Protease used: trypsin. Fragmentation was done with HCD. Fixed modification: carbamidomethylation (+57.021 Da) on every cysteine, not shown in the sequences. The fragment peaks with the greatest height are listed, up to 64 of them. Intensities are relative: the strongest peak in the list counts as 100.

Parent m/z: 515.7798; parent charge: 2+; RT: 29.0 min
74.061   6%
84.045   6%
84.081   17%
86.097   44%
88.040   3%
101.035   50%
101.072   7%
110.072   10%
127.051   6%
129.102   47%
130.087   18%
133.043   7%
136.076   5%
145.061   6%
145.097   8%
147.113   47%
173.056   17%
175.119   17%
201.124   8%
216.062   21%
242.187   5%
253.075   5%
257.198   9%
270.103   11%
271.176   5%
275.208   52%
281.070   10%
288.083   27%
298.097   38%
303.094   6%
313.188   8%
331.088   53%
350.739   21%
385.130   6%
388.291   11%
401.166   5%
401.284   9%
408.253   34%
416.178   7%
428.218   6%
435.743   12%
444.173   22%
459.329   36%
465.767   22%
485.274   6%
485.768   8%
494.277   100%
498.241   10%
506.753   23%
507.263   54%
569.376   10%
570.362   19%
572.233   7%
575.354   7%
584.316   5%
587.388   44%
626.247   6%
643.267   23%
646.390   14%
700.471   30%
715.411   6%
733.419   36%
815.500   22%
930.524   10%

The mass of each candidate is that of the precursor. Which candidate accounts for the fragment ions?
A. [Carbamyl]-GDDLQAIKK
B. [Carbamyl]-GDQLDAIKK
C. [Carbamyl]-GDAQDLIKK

[Carbamyl]-GDDLQAIKK (A). b and y ions matched: 17 for A, 12 for B and 10 for C.

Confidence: 0.99
Peak assignments:
m/z 147.113: y(1)
m/z 275.208: y(2)
m/z 388.291: y(3)
m/z 459.329: y(4)
m/z 587.388: y(5)
m/z 700.471: y(6)
m/z 350.739: y(6) 2+
m/z 815.500: y(7)
m/z 408.253: y(7) 2+
m/z 930.524: y(8)
m/z 465.767: y(8) 2+
m/z 101.035: b(1)
m/z 216.062: b(2)
m/z 331.088: b(3)
m/z 444.173: b(4)
m/z 572.233: b(5)
m/z 643.267: b(6)
m/z 129.102: y(1)-H2O
m/z 130.087: y(1)-NH3
m/z 257.198: y(2)-H2O
m/z 570.362: y(5)-NH3
m/z 626.247: b(6)-NH3
m/z 303.094: a(3)
m/z 416.178: a(4)
m/z 507.263: precursor-NH3 2+
m/z 242.187: int. IK
m/z 313.188: int. LQA
m/z 84.045: imm Q-NH3
m/z 84.081: imm K-NH3
m/z 86.097: imm L/I
m/z 88.040: imm D
m/z 101.072: imm Q